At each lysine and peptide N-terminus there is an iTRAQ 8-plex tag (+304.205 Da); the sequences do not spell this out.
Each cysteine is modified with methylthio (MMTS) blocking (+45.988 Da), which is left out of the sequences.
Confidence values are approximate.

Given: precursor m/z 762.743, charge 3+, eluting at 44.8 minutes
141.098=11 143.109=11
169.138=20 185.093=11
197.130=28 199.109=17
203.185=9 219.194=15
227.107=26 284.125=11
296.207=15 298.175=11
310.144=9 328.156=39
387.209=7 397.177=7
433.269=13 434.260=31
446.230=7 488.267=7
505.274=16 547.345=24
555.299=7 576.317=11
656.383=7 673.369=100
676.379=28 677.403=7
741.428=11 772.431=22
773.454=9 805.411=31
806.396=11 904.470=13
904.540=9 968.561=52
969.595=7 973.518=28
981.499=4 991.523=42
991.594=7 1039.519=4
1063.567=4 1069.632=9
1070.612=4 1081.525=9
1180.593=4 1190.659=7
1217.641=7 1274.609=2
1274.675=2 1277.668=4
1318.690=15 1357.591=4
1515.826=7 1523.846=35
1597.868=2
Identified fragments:
505.27 → y4
576.32 → y5 +A
673.37 → y6 +P
772.43 → y7 +V
968.56 → y9 +PV
434.26 → b1 +E
547.35 → b2 +L
676.38 → b3 +E
805.41 → b4 +E
991.52 → b6 +VS
1217.64 → b8 +PE
1318.69 → b9 +T
387.21 → y3-NH3
1277.67 → y12-H2O
973.52 → b6-H2O
185.09 → internal-SP
197.13 → internal-PV
199.11 → internal-TP
Peptide: ELEEVSPETPVVPATTQR
Estimated probability: 0.99
Modified residues: only the fixed ones
Monoisotopic mass: 2285.2058 Da
Intensity explained: 55%
From protein: Plectin (PLEC, Q15149)
Position in protein: 144-161
Organism: Homo sapiens
Observed mass: 2285.207 Da
Stretches of unproven order: V5-S6, P7-E8, P10-V11, T15-R18

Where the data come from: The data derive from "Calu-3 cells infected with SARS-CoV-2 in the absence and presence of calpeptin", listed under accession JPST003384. The sample material stems from Homo sapiens. Experimental condition: strain: Calu-3; material: cells. Digestion was done with trypsin. Which instrument? TripleTOF 5600.